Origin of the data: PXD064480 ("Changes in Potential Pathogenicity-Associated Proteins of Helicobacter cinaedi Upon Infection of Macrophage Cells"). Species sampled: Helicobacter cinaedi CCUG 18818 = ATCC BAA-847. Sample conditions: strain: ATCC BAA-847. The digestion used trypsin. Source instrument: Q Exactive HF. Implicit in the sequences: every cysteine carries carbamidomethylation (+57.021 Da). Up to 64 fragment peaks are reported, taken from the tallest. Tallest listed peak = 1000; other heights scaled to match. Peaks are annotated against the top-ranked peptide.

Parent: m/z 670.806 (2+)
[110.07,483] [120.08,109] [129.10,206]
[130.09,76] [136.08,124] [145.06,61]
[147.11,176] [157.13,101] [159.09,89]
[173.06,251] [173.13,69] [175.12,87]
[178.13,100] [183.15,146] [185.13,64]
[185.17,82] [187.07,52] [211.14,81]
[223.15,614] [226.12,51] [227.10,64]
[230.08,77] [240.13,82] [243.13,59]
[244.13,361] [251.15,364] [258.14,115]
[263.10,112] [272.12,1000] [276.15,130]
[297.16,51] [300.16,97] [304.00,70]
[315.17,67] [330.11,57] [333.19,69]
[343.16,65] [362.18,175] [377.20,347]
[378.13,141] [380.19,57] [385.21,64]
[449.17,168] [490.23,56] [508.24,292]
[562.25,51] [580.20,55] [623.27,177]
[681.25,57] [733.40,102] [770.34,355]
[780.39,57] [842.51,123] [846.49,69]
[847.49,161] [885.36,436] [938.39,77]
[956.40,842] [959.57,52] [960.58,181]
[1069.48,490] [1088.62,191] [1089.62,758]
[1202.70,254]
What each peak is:
120.08  imm(F)
129.10  y1-H2O
130.09  y1-NH3
145.06  a2
147.11  y1
157.13  internal IA-CO
173.06  b2
185.13  internal IA
187.07  internal AD
244.13  a3
258.14  y2-H2O
263.10  internal DF
272.12  b3
276.15  y2
300.16  internal IAD
377.20  y3
378.13  internal DFD
385.21  b4
449.17  internal ADFD
490.23  y4-H2O
508.24  y4
623.27  y5
770.34  y6
885.36  y7
938.39  y8-H2O
956.40  y8
1069.48  y9
Candidate: DGVIADFDMTEK (prob. 0.99)
Modifications: none | Molecular formula: C57H89N13O22S | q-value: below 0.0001 | Species: Helicobacter cinaedi | Order taken from the database: D1-G2